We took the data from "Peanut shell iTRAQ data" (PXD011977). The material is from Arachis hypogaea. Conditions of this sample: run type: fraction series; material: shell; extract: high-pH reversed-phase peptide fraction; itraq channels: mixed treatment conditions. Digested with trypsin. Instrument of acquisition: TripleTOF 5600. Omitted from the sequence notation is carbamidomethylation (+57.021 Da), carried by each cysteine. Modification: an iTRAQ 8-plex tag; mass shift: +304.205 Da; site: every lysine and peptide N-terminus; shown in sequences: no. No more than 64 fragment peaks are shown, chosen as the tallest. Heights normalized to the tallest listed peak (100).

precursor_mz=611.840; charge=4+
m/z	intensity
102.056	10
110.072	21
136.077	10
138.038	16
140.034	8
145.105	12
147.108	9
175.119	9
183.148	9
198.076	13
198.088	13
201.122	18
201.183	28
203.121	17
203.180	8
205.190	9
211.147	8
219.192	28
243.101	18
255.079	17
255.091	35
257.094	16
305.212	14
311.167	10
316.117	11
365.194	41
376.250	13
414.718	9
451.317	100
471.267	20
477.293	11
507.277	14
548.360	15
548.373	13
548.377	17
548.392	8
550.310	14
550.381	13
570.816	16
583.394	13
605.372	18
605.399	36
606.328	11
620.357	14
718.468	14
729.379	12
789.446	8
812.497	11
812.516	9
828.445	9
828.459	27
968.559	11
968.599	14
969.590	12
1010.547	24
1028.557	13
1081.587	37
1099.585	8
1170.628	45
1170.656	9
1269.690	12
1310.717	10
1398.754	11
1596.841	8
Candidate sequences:
1) ATHDVLSAAVEGGTLLGPK, near certain
Chemical formula: C94[13C]14H182N28[15N]2O33
Calculated monoisotopic mass: 2443.3896 Da
Intensity explained: 47%
Bond coverage: 14 of 18
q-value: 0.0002
Source protein: Pentacotripeptide-repeat region of PRORP domain-containing protein (Ahy_B01g056605, A0A445AZ87)
Protein's organism: Arachis hypogaea
Neutral mass: 2443.331 Da
Identified fragments: 102.056 (imm. E), 110.072 (imm. H), 201.122 (internal-LS), 305.212 (cleaved tag), 365.194 (b4^2), 376.250 (b1), 451.317 (y1), 471.267 (b6^2), 477.293 (b2), 548.373 (y2), 550.310 (b8^2), 605.399 (y3), 718.468 (y4), 729.379 (b4), 828.445 (b5), 1010.547 (b7-H2O), 1028.557 (b7), 1081.587 (b8-H2O), 1099.585 (b8), 1170.628 (b9), 1269.690 (b10), 1398.754 (b11)